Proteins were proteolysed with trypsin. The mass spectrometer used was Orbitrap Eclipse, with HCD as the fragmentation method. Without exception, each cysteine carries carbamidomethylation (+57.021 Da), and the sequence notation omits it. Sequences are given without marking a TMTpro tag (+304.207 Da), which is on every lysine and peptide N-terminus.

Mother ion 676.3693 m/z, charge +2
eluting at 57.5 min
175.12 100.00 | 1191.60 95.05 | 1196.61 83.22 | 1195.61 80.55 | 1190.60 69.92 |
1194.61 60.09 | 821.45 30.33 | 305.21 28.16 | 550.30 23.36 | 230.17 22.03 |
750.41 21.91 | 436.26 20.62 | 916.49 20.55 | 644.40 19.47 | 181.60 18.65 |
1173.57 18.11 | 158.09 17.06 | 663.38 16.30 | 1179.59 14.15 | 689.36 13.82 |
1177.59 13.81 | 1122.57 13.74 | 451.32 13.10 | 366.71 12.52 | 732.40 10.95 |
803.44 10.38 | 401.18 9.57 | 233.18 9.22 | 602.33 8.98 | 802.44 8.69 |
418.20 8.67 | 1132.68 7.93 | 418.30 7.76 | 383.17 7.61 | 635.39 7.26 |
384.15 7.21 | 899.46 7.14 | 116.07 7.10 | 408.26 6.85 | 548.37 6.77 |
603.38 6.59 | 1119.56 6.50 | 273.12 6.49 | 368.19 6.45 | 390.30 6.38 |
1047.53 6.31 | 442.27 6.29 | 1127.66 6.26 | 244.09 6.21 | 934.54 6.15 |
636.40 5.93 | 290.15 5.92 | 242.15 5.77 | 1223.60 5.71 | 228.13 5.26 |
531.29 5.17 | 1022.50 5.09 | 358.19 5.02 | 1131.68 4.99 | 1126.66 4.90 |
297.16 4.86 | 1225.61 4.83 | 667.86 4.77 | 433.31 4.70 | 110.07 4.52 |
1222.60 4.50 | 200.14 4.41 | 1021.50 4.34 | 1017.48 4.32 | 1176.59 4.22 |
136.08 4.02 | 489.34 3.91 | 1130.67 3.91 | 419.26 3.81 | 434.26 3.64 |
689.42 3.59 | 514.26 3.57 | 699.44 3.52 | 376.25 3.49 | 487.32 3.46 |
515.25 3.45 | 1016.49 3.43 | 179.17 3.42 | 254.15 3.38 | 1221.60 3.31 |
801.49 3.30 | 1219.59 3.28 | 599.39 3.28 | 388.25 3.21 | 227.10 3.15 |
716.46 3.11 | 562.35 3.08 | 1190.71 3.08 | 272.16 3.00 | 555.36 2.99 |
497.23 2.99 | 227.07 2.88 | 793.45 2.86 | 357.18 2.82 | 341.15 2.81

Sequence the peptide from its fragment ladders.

The precursor sits at m/z 676.3693 with charge 2+, so the neutral mass is 1350.724 Da.

y ions, from the C-terminus, starting at water plus a proton (19.018):
y1 175.12: +156.10 = R
y2 290.15: +115.03 = D
y3 418.20: +128.05 = Q
y4 531.29: +113.09 = L/I
y5 602.33: +71.04 = A
y6 689.36: +87.03 = S
y7 802.44: +113.08 = L/I
y8 916.49: +114.05 = N
Last y -> MH+ (whole peptide): 435.24 = M with the terminal +304.21

Reading from the N-terminal end, the b series starts at a proton (1.007):
b1 436.26: +435.25 = M with the terminal +304.21
b2 550.30: +114.04 = N
b3 663.38: +113.08 = L/I
b4 750.41: +87.03 = S
b5 821.45: +71.04 = A
b6 934.54: +113.09 = L/I
Mass difference, last b ion to MH+ minus H2O: 399.18 = an open gap

Spectrum assigned to MNLSAIQDR (calc. 1350.725 Da). Caveat: nothing in these steps tells L from I.

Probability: 0.99
Peaks accounted for:
175.12: y1
821.45: b5
305.21: tag ion
550.30: b2
750.41: b4
436.26: b1
916.49: y8
158.09: y1-NH3
663.38: b3
689.36: y6
732.40: b4-H2O
803.44: b5-H2O
401.18: y3-NH3
602.33: y5
802.44: y7
418.20: y3
635.39: a3
899.46: y8-NH3
408.26: a1
273.12: y2-NH3
934.54: b6
290.15: y2
531.29: y4
667.86: precursor-NH3++
514.26: y4-NH3
254.15: internal-LSA-H2O
272.16: internal-LSA
793.45: a5
357.18: internal-IQD